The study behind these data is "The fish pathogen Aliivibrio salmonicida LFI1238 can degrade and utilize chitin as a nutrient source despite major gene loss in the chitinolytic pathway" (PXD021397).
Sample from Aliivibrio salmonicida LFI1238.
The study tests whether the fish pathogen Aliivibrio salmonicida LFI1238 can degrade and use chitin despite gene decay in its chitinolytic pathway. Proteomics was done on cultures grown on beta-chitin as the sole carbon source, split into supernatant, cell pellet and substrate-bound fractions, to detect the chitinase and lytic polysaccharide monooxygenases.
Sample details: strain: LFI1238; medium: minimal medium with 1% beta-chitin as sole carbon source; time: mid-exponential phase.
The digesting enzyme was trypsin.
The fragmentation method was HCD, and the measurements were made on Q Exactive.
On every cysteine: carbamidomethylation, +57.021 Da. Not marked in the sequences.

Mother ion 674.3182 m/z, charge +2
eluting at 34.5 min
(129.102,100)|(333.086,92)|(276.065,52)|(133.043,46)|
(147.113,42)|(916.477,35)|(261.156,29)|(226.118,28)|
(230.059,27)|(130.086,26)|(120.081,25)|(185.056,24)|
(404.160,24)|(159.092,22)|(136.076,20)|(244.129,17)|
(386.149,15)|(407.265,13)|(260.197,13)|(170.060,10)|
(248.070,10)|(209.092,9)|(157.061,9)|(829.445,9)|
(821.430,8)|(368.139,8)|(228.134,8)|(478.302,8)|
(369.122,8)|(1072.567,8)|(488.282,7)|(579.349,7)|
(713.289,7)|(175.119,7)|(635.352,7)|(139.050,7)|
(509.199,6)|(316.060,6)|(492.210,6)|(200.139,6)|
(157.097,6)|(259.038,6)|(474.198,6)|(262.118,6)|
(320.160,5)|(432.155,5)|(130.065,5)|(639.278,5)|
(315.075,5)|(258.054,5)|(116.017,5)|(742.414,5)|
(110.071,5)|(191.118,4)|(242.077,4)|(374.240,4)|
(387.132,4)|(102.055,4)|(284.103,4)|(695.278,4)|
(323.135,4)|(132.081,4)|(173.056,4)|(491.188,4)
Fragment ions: y1 = 147.11, y2 = 260.20, y3 = 407.27, y4 = 478.30, y5 = 579.35, y6 = 742.41, y7 = 829.45, y8 = 916.48, y10 = 1072.57, b2 = 276.07, b3 = 333.09, b4 = 432.16, y1-H2O = 129.10, y1-NH3 = 130.09, b2-H2O = 258.05, b3-H2O = 315.08, a1 = 133.04, a2 = 248.07, a4 = 404.16, internal GV = 157.10, internal DG = 173.06, internal GVS-H2O = 226.12, internal GVS = 244.13, internal TAF = 320.16, imm. F = 120.08, imm. Y = 136.08
Candidates, best first:
* CDGVSSYTAFIK [high]
Modified residues: only the fixed ones
Elemental formula: C59H90N14O20S
Precursor error: +3.1 ppm
Share of listed intensity explained: 66%
Protein: Membrane protein, putative phage protein (VSAL_I1921, B6EGM6)
Protein positions: 192-203
Species: Aliivibrio salmonicida